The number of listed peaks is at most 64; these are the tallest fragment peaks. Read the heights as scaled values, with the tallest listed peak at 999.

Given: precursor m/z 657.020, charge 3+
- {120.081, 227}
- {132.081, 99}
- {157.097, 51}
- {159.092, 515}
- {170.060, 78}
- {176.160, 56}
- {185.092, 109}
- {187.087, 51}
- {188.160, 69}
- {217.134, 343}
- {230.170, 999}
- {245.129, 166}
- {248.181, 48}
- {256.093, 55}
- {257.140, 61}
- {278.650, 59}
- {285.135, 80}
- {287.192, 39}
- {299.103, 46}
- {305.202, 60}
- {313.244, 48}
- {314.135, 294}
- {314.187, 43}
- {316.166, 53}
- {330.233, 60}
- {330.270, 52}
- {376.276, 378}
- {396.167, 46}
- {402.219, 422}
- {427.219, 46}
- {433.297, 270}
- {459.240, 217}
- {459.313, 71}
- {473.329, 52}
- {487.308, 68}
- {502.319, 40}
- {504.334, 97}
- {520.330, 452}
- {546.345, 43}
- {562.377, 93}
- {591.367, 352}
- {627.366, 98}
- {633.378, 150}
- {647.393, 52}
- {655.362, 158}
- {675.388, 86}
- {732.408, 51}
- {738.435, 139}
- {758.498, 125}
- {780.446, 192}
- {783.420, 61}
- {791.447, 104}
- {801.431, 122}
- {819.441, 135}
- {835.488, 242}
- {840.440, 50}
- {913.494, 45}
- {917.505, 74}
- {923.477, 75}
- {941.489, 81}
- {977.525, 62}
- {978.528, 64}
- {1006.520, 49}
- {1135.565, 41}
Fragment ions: 376.28: y1; 433.30: y2; 520.33: y3; 591.37: y4; 738.44: y5; 835.49: y6; 459.31: b2; 546.35: b3; 675.39: b4; 732.41: b5; 819.44: b6; 502.32: y3-18; 801.43: b6-18; 330.27: a1; 647.39: a4; 791.45: a6; 316.17: internal PFA; 120.08: imm(F); 159.09: imm(W); 230.17: tag ion
Candidate sequences:
1. K(tmt)TSEGSWEPFASGK(tmt) [probable]
Calculated mass: 1968.0358 Da | Matched intensity: 51% | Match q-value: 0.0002 | Source protein: Transthyretin (Ttr, P07309) | Protein positions: 55-68 | Species: Mus musculus | Order not shown by the fragments: K1-T2, W7-E8

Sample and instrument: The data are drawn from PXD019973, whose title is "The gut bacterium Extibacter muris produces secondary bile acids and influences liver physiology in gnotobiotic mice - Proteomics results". Origin (species): Mus musculus. The sample: material: liver. Proteins were cut into peptides with trypsin. MS/MS acquired on Q Exactive HF.